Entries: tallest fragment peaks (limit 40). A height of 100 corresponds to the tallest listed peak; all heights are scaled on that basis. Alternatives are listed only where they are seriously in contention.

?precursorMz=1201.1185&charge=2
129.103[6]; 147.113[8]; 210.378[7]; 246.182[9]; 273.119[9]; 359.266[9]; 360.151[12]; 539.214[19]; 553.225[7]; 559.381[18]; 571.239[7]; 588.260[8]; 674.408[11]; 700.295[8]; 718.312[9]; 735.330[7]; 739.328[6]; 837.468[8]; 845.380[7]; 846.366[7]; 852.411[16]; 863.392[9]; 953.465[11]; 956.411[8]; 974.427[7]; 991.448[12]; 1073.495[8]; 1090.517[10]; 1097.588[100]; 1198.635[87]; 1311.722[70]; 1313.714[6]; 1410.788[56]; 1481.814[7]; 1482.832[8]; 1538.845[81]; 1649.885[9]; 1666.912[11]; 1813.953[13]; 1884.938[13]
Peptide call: LDTGNSFQGAVITPYYDSLLVK
Match confidence: 0.99
PTMs: none
Formula: C110H169N25O35
Calculated monoisotopic mass: 2400.2213 Da
Matched intensity: 85%
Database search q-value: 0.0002
Protein match: Pyruvate carboxylase (pyc, Q9KWU4)
Neutral mass: 2400.222 Da
Residues the ladder does not order: L1-S6, P14-Y15, S18-L19
Assignments:
y(1)-18	129.103
y(1)	147.113
y(2)	246.182
internal TGN	273.119
y(3)	359.266
internal TGNS	360.151
internal PYYD	539.214
y(5)	559.381
b(6)-17	571.239
b(6)	588.260
y(6)	674.408
b(7)	735.330
internal PYYDSL	739.328
y(7)	837.468
b(8)-18	845.380
b(8)-17	846.366
b(8)	863.392
b(10)-17	974.427
b(10)	991.448
b(11)-17	1073.495
b(11)	1090.517
y(9)	1097.588
y(10)	1198.635
y(11)	1311.722
y(12)	1410.788
y(13)	1481.814
y(14)	1538.845
y(15)-17	1649.885
y(15)	1666.912

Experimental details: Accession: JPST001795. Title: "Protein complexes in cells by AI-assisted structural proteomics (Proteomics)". The sample was sourced from Bacillus subtilis subsp. subtilis str. 168. Experimental condition: strain: 168. Peptides were produced with trypsin as the protease. Spectra from Q Exactive.